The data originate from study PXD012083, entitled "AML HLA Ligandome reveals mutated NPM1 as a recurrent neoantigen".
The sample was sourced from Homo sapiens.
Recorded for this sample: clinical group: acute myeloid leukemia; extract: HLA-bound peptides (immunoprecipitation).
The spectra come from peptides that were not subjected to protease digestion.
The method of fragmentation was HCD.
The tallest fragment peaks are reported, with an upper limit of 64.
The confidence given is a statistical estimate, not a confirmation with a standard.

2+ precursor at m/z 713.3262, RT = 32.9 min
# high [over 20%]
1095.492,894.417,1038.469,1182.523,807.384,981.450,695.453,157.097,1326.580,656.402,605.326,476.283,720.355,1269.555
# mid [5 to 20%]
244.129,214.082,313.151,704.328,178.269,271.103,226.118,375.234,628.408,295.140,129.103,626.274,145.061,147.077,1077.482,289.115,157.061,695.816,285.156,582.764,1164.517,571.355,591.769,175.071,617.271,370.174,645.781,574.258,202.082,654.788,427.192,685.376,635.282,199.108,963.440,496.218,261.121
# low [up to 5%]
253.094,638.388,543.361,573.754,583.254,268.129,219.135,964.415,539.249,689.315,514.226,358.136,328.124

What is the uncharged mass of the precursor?
1424.638 Da [(m/z − 1.00728) × 2].

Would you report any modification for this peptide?
Modifications to report: none.

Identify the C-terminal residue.
Leucine or isoleucine, L/I.

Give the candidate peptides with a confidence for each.
VGSSGGSSSDETRSL
Certainty: almost certain, 99%
Other possibilities: n/a

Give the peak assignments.
219.14 y2
375.23 y3
476.28 y4
605.33 y5
720.36 y6
807.38 y7
894.42 y8
981.45 y9
1038.47 y10
1095.49 y11
1182.52 y12
591.77 y12(2+)
1269.56 y13
635.28 y13(2+)
1326.58 y14
157.10 b2
244.13 b3
963.44 y9-H2O
964.42 y9-NH3
1077.48 y11-H2O
539.25 y11-H2O(2+)
1164.52 y12-H2O
582.76 y12-H2O(2+)
583.25 y12-NH3(2+)
626.27 y13-H2O(2+)
654.79 y14-H2O(2+)
226.12 b3-H2O
313.15 b4-H2O
370.17 b5-H2O
427.19 b6-H2O
514.23 b7-H2O
129.10 a2
704.33 p-H2O(2+)
145.06 GS internal
147.08 SS-CO internal
157.06 SS-H2O internal
175.07 SS internal
202.08 SGG internal
289.12 GSSG internal

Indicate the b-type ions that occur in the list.
b2 and b3.

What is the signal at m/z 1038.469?
It is y10 at m/z 1038.469: the last 10 residues (GSSSDETRSL), charge 1+.

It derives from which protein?
Zinc finger protein AEBP2 (AEBP2, Q6ZN18), residues 126 to 140.

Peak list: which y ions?
y2, y3, y4, y5, y6, y7, y8, y9, y10, y11, y12, y13 and y14.